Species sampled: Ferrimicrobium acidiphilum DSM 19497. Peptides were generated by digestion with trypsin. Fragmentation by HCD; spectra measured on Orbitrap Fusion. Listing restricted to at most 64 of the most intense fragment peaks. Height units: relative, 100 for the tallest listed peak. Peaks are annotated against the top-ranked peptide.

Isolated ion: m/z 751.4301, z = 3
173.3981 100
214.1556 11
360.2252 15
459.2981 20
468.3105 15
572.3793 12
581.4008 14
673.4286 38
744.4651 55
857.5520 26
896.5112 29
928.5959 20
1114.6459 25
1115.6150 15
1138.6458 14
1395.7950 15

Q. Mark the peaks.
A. y7 at 744.4651; y6 at 673.4286; b8 at 896.5112; y8 at 857.5520; y11 at 1114.6459; y9 at 928.5959; y4 at 459.2981; y3 at 360.2252; b4 at 468.3105; b5 at 581.4008; b10 at 1138.6458; y5 at 572.3793; a2 at 214.1556

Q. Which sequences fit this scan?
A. QLLIIAEDLEGEALATLVVNK
Chance of being right: 99%

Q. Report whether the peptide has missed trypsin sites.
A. It has none.